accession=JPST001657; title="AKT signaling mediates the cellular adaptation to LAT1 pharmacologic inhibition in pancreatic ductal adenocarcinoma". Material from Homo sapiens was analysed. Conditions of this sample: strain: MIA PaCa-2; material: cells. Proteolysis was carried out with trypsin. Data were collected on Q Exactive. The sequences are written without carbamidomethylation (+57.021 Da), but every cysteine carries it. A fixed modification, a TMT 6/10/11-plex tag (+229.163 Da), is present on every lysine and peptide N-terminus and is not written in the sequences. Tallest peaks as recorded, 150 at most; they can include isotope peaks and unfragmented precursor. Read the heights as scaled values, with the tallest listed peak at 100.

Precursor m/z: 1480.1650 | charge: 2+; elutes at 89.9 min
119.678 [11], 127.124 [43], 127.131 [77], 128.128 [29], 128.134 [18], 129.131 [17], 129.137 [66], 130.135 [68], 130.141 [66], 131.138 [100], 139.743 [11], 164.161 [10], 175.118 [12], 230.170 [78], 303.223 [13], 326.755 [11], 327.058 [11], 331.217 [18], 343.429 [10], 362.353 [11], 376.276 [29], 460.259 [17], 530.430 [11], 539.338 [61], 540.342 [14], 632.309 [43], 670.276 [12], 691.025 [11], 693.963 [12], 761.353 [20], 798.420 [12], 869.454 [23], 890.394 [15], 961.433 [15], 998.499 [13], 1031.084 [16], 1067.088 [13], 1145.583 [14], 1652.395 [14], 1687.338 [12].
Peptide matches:
1. TEGDEEAEEEQEENLEASGDYK	99%
PTMs: only the fixed ones; Calculated monoisotopic mass: 2958.3144 Da; Intensity explained: 81%; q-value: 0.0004; Order taken from the database: G3-D4, E8-L15, S18-D20
What each peak is: 376.276 y_1; 539.338 y_2; 798.420 y_5; 869.454 y_6; 998.499 y_7; 331.217 b_1; 460.259 b_2; 632.309 b_4; 761.353 b_5; 890.394 b_6; 961.433 b_7; 303.223 a_1; 230.170 whole tag; 127.124 reporter ion; 127.131 reporter ion; 128.128 reporter ion; 128.134 reporter ion; 129.131 reporter ion; 129.137 reporter ion; 130.135 reporter ion; 130.141 reporter ion; 131.138 reporter ion; 540.342 y_2 isotope